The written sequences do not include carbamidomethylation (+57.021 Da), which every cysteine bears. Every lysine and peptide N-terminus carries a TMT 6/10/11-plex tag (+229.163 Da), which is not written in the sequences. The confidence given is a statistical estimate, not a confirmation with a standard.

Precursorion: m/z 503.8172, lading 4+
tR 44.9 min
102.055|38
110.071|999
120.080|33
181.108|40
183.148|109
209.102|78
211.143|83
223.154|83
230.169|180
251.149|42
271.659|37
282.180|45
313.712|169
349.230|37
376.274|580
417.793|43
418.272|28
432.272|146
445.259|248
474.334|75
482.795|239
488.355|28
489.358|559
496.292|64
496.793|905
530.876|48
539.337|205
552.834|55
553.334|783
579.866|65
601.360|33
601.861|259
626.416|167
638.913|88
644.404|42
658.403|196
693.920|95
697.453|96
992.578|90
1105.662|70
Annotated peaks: 376.274: y1 +K; 489.358: y2 +I; 626.416: y3 +H; 313.712: y3^2; 697.453: y4 +A; 349.230: y4^2; 432.272: b3^2 +KFE; 992.578: b4 +E; 496.793: b4^2; 1105.662: b5 +I; 553.334: b5^2; 601.861: b6^2 +P; 658.403: b7^2 +I; 693.920: b8^2 +A; 181.108: internal AH-CO; 183.148: internal IP-CO; 209.102: internal AH; 211.143: internal IP; 223.154: internal HI-CO; 251.149: internal HI; 282.180: internal PIA; 102.055: Imm-E; 110.071: Imm-H; 120.080: Imm-F; 230.169: tag ion
Possible identities: {"KFEEIPIAHIK": "99%"}
Modified residues: only the fixed ones
Error: -2.1 ppm
Bonds covered: 8 of 10
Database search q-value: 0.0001
Protein match: Small ribosomal subunit protein uS11m (MRPS11, P82912)
Protein positions: 79-89
Measured neutral mass: 2011.240 Da
Order not shown by the fragments: K1-E3

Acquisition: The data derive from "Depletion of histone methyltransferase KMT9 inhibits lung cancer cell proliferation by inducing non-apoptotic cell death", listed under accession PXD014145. This one is from Homo sapiens. Experimental condition: strain: A549; material: cells; time: 3 days after transfection; medium: DMEM with 10% fetal calf serum; mixed conditions: siControl and siKMT9alpha knock-down, 4 replicates each. The digesting enzyme was trypsin. Fragmentation: HCD; instrument: Q Exactive.